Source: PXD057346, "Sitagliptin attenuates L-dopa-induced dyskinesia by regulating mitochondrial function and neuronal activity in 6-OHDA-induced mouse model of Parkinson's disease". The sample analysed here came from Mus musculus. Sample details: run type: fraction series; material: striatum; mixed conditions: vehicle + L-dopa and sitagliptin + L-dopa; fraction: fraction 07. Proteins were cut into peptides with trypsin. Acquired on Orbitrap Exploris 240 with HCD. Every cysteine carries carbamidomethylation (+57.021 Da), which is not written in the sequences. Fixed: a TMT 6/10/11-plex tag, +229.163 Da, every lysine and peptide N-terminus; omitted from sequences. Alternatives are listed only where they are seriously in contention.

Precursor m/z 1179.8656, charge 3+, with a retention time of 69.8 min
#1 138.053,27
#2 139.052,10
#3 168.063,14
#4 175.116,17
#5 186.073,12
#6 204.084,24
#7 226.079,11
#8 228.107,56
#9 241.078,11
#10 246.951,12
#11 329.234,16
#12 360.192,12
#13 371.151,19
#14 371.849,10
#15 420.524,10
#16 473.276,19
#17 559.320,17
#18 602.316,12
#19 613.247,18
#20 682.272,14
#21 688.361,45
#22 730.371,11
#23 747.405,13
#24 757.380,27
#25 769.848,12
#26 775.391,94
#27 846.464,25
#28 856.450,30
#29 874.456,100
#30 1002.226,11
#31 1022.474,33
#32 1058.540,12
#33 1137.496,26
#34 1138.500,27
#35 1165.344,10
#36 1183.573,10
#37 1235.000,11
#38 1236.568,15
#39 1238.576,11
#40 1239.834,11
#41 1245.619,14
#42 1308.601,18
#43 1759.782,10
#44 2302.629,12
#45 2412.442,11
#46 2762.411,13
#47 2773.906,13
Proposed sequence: VTEESVPSGENQSVAGGDEEAVDEYQELNAR (fairly high)
PTMs: only the fixed ones
Monoisotopic mass: 3536.6230 Da
Explained intensity: 59%
Source protein: Exocyst complex component 1 (Exoc1, Q6P1Y9)
Protein's organism: Mus musculus
Measured neutral mass: 3536.575 Da
Order not fixed by the main ion series: T2-E3, P7-S8, G9-A21, E24-Y25, N29-A30
Peak assignments:
#1 138.053,27 ?
#2 139.052,10 ?
#3 168.063,14 ?
#4 175.116,17 y1+
#5 186.073,12 ?
#6 204.084,24 ?
#7 226.079,11 ?
#8 228.107,56 ?
#9 241.078,11 ?
#10 246.951,12 ?
#11 329.234,16 b1+
#12 360.192,12 y3+
#13 371.151,19 PSGE internal
#14 371.849,10 ?
#15 420.524,10 ?
#16 473.276,19 y4+
#17 559.320,17 b3+
#18 602.316,12 y5+
#19 613.247,18 PSGENQ internal
#20 682.272,14 ?
#21 688.361,45 b4+
#22 730.371,11 y6+
#23 747.405,13 ?
#24 757.380,27 b5-H2O+
#25 769.848,12 ?
#26 775.391,94 b5+
#27 846.464,25 a6+
#28 856.450,30 b6-H2O+
#29 874.456,100 b6+
#30 1002.226,11 ?
#31 1022.474,33 y8+
#32 1058.540,12 b8+
#33 1137.496,26 y9+
#34 1138.500,27 y9+ isotope
#35 1165.344,10 ?
#36 1183.573,10 ?
#37 1235.000,11 ?
#38 1236.568,15 y10+
#39 1238.576,11 ?
#40 1239.834,11 ?
#41 1245.619,14 ?
#42 1308.601,18 ?
#43 1759.782,10 ?
#44 2302.629,12 ?
#45 2412.442,11 ?
#46 2762.411,13 ?
#47 2773.906,13 ?